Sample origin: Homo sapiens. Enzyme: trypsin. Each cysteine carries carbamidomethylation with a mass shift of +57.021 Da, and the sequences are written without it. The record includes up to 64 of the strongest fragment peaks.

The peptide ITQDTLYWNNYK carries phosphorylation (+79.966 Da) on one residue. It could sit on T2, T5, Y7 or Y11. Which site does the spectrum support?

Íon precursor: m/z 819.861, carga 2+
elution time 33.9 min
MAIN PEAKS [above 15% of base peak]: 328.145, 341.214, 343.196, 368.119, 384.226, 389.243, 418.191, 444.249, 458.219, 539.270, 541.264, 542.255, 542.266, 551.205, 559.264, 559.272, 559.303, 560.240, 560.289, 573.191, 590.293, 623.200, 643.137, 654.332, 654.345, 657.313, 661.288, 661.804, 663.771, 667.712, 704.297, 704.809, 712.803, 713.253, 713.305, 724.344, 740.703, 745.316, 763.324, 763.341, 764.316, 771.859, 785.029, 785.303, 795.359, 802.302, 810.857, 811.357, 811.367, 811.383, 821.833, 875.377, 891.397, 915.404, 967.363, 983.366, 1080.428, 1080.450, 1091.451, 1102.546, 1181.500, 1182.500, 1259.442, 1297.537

It is Y7, and not T5, that fits b5 at 559.272, y6 at 967.363 and y7 at 1080.450. The fragment evidence, y5 at 724.344 and b7 at 915.404, agrees with Y7 but not with Y11. A modification at Y7 accounts for b5 at 559.272, y6 at 967.363 and y7 at 1080.450, whereas one at T2 does not. The modification resides on Y7; written in full, ITQDTLY[+79.9663]WNNYK.

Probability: 0.99
Peak assignments: 343.196 -> b3, 458.219 -> b4, 541.264 -> b5-H2O, 542.255 -> b5-NH3, 559.272 -> b5, 573.191 -> internal DTLY[+79.9663], 654.345 -> b6-H2O, 704.297 -> y10-NH3^2, 712.803 -> y10^2, 724.344 -> y5, 763.324 -> y11^2, 810.857 -> precursor-H2O^2, 811.357 -> precursor-NH3^2, 915.404 -> b7, 967.363 -> y6, 1080.450 -> y7, 1181.500 -> y8